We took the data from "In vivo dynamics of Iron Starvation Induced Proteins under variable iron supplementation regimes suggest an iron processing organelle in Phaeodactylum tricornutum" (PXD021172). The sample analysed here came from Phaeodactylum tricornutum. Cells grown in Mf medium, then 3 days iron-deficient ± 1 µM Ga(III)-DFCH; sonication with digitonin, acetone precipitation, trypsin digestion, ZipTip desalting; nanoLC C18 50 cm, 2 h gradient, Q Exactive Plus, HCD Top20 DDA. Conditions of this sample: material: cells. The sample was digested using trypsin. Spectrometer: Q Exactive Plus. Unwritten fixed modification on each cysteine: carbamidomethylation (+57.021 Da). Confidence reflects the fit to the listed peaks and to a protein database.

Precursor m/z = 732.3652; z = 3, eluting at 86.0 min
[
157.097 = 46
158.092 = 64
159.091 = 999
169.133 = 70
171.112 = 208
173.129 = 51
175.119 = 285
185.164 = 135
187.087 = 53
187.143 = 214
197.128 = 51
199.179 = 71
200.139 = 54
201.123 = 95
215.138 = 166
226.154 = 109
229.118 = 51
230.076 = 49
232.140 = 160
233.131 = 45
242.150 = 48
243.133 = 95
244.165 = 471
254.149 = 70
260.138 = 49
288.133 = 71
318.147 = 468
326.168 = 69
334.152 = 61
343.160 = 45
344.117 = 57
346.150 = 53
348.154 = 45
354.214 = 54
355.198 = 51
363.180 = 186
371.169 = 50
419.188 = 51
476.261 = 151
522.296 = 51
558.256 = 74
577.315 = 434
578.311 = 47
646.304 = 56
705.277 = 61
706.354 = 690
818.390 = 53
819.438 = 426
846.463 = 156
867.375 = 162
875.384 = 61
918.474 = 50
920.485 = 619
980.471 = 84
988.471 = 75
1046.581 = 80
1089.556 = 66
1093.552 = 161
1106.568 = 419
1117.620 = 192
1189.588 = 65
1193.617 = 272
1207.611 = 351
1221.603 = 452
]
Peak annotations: 158.092 (y_1-17); 159.091 (immonium W); 171.112 (b_2); 175.119 (y_1); 187.143 (IT-28 internal); 197.128 (IT-18 internal); 215.138 (IT internal); 230.076 (ND internal); 232.140 (y_2); 243.133 (IE internal); 254.149 (b_3-64); 260.138 (TW-28 internal); 288.133 (TW internal); 318.147 (b_3); 343.160 (DNI internal); 344.117 (NDN internal); 346.150 (y_3-17); 363.180 (y_3); 476.261 (y_4); 577.315 (y_5); 706.354 (y_6); 819.438 (y_7); 875.384 (b_8); 920.485 (y_8); 988.471 (b_9); 1106.568 (y_9); 1207.611 (y_10)
Rank 1: AVM[Oxidation]ITNDNITWTIETLMGR
Confidence in the match: 0.99
Modifications: oxidation on M3
Precursor mass error: -1.1 ppm
Share of listed intensity explained: 63%
Cleavages seen: 13 of 18
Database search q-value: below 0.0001
Measured neutral mass: 2194.074 Da